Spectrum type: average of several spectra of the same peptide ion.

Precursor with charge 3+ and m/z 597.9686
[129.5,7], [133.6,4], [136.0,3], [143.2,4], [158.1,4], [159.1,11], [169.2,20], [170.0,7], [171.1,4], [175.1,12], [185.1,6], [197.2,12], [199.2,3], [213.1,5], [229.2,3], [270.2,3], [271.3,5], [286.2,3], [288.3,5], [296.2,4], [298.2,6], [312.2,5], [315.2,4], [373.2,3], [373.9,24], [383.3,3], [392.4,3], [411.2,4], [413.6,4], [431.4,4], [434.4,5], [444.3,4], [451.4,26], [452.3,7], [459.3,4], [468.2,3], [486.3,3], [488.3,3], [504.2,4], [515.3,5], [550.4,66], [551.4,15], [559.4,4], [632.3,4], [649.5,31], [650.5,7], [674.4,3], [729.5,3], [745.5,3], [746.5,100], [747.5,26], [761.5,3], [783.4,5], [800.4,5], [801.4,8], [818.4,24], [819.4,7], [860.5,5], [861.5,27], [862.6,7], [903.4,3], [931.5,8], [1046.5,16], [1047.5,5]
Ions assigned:
m/z 175.1: y1
m/z 288.3: y2
m/z 451.4: y3
m/z 550.4: y4
m/z 649.5: y5
m/z 746.5: y6
m/z 373.9: y6++
m/z 861.5: y7
m/z 431.4: y7++
m/z 315.2: b2
m/z 444.3: b3
m/z 559.4: b4
m/z 674.4: b5
m/z 761.5: b6
m/z 818.4: b7
m/z 931.5: b8
m/z 1046.5: b9
m/z 270.2: y2-H2O
m/z 434.4: y3-NH3
m/z 729.5: y6-NH3
m/z 298.2: b2-NH3
m/z 801.4: b7-NH3
m/z 159.1: imm W
m/z 452.3: y3 isotope
m/z 551.4: y4 isotope
m/z 650.5: y5 isotope
m/z 747.5: y6 isotope
m/z 819.4: b7 isotope
m/z 862.6: y7 isotope
m/z 1047.5: b9 isotope
Match: WKEDDSGIDPVVYLR 99%
Elemental formula: C81H122N20O26
Theoretical neutral mass: 1790.8839 Da
Matched intensity: 75%
Cleavages seen: 13 of 14

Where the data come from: Source organism: Zea mays. Fragmentation = HCD. The fragment scans are low resolution (about ±0.5 m/z).